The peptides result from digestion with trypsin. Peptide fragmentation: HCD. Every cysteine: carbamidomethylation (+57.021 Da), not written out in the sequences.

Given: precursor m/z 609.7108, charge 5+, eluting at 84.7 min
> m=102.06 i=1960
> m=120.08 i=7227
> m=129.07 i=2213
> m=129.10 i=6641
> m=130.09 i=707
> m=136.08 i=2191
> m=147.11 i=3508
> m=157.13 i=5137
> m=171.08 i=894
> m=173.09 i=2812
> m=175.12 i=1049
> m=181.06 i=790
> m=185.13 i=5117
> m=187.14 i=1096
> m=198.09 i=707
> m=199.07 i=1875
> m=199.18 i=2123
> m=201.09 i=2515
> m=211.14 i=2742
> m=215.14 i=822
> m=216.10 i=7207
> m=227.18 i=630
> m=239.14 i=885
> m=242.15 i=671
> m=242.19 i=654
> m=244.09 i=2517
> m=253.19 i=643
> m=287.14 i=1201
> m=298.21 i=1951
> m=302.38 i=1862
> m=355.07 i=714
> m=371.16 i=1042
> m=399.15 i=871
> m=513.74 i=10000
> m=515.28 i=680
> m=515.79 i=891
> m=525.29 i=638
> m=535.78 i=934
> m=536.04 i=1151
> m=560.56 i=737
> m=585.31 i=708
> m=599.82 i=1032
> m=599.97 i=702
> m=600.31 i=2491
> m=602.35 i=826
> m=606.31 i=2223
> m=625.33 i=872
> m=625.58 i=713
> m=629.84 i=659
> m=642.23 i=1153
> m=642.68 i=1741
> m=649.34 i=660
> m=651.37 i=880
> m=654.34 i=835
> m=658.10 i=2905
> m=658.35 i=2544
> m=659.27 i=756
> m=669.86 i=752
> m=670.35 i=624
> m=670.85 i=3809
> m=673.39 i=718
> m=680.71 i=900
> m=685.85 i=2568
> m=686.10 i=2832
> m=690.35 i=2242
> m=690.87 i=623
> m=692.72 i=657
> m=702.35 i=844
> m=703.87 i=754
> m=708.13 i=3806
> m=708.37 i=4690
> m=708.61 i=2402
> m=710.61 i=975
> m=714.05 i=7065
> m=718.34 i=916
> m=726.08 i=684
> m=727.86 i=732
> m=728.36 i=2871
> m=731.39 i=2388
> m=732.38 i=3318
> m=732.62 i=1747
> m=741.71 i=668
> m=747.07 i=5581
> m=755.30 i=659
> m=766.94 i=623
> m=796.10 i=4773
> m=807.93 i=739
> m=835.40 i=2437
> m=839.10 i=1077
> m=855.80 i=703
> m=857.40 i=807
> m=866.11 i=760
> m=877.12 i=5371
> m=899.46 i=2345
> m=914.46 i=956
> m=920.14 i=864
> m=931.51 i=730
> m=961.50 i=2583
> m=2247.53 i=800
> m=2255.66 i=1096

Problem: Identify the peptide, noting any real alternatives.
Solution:
  TNAENEFVTIKKDVDGAYM[Oxidation]TKVDLQAK 0.99

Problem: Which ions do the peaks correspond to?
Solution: Imm-E = 102.06 | Imm-F = 120.08 | y1-H2O = 129.10 | y1-NH3 = 130.09 | Imm-Y = 136.08 | y1 = 147.11 | b2-H2O = 198.09 | b2-NH3 = 199.07 | b2 = 216.10 | int. DGA = 244.09 | b3 = 287.14 | b4-NH3 = 399.15 | y9(2+) = 525.29 | y16(3+) = 599.97 | prec-NH3(5+) = 606.31 | b6-NH3 = 642.23 | y17(3+) = 642.68 | b6 = 659.27 | y12(2+) = 670.85 | y6 = 673.39 | y19(3+) = 714.05 | y13(2+) = 728.36 | y20(3+) = 747.07 | y21(3+) = 796.10 | y15(2+) = 835.40 | y22(3+) = 839.10 | y23(3+) = 877.12 | y16(2+) = 899.46 | y24(3+) = 920.14

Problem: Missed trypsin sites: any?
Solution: 3 altogether: after K11, K12 and K21.